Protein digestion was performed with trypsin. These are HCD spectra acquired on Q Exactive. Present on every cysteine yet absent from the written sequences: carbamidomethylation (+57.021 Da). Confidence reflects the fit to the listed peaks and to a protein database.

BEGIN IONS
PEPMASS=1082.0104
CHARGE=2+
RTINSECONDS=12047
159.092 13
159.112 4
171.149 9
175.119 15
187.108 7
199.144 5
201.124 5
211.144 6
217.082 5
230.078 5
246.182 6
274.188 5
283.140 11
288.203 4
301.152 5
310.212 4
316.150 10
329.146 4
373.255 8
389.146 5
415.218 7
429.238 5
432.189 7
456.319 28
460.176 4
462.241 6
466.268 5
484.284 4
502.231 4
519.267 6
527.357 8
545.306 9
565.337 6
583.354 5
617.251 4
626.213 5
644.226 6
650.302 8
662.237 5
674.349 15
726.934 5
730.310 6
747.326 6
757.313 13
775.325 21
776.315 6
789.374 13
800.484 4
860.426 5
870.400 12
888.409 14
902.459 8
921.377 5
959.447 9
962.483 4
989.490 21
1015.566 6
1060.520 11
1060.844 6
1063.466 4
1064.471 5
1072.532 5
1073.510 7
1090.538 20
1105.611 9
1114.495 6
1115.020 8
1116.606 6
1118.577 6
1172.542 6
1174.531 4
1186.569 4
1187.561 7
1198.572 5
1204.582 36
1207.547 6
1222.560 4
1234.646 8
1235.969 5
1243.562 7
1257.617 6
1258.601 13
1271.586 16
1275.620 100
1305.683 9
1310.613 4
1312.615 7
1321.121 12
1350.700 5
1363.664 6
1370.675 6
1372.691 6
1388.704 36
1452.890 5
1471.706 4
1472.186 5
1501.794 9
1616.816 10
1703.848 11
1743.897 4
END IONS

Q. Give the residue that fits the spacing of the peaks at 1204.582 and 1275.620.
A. Here the gap is 71.038, a match for alanine (A) with its residue mass of 71.037.

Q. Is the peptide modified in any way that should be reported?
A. No, none to report.

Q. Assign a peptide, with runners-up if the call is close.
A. GTDWSDLIANTSLDEGDVVR (highly likely)

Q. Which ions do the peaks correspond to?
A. y1 at 175.119; y2 at 274.188; y3 at 373.255; y5 at 545.306; y6 at 674.349; y7 at 789.374; y8 at 902.459; y9 at 989.490; y10 at 1090.538; y11 at 1204.582; y12 at 1275.620; y13 at 1388.704; y14 at 1501.794; y15 at 1616.816; y16 at 1703.848; b6 at 662.237; b7 at 775.325; b8 at 888.409; b9 at 959.447; b11 at 1174.531; y10-H2O at 1072.532; y11-H2O at 1186.569; y11-NH3 at 1187.561; y12-H2O at 1257.617; y12-NH3 at 1258.601; b6-H2O at 644.226; b7-H2O at 757.313; b8-H2O at 870.400; b12-H2O at 1243.562; a7 at 747.326; int. VV-CO at 171.149; int. VV at 199.144; int. SL at 201.124; int. TD at 217.082; int. SDL at 316.150; int. DWS at 389.146; int. SDLI at 429.238; int. WSDL at 502.231; immonium W at 159.092